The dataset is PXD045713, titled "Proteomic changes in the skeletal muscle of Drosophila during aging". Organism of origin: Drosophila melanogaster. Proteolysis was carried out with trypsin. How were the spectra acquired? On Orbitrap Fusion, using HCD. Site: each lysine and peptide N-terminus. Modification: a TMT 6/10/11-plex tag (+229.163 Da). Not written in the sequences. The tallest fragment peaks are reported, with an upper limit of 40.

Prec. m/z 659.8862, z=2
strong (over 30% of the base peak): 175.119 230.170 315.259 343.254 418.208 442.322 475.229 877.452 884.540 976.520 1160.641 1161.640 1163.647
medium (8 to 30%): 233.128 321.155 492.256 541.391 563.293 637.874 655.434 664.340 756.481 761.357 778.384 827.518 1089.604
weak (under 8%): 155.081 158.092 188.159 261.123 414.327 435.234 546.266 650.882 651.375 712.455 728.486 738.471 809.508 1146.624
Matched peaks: 175.119 [y1]; 435.234 [y3]; 492.256 [y4]; 563.293 [y5]; 664.340 [y6]; 778.384 [y7]; 877.452 [y8]; 976.520 [y9]; 343.254 [b1]; 442.322 [b2]; 541.391 [b3]; 655.434 [b4]; 756.481 [b5]; 827.518 [b6]; 884.540 [b7]; 158.092 [y1-NH3]; 321.155 [y2-NH3]; 418.208 [y3-NH3]; 475.229 [y4-NH3]; 546.266 [y5-NH3]; 761.357 [y7-NH3]; 738.471 [b5-H2O]; 809.508 [b6-H2O]; 315.259 [a1]; 414.327 [a2]; 728.486 [a5]; 650.882 [precursor-H2O++]; 651.375 [precursor-NH3++]; 155.081 [int GP]; 233.128 [int PY-CO]; 261.123 [int PY]; 230.170 [intact tag]
Match: IVVNTAGPYR (prob. 99%)
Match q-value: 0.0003 | Source protein: AT14148p (Sccpdh1, Q9VN86) | Measured neutral mass: 1317.758 Da | Order not fixed by the main ion series: P8-Y9